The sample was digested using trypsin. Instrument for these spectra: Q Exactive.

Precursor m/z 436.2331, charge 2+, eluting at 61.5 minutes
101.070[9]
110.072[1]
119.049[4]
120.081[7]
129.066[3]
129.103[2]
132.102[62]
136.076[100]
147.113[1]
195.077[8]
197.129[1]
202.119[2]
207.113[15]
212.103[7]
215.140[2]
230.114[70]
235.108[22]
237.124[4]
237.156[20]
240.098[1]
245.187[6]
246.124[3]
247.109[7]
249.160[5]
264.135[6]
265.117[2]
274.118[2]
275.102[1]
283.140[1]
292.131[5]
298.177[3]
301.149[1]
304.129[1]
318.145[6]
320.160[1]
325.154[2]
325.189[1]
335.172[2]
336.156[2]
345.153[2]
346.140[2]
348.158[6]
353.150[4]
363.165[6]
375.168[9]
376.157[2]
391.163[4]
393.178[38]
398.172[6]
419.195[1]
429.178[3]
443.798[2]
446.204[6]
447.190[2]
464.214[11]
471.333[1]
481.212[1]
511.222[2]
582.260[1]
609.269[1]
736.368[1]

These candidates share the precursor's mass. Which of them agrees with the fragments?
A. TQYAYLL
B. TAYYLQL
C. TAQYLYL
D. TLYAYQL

Best fit: A
The matched b and y ions number 5 for A, 2 for B, 3 for C and 2 for D.

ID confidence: secure
Matched peaks:
y1	132.102
y2	245.187
b2	230.114
b3	393.178
b4	464.214
b2-H2O	212.103
b3-H2O	375.168
b4-H2O	446.204
b4-NH3	447.190
b5-H2O	609.269
a2	202.119
int. YA-CO	207.113
int. YA	235.108
int. QY-CO	264.135
int. QY	292.131
int. QYA	363.165
int. YAY	398.172
imm(Q)	101.070
imm(Y)	136.076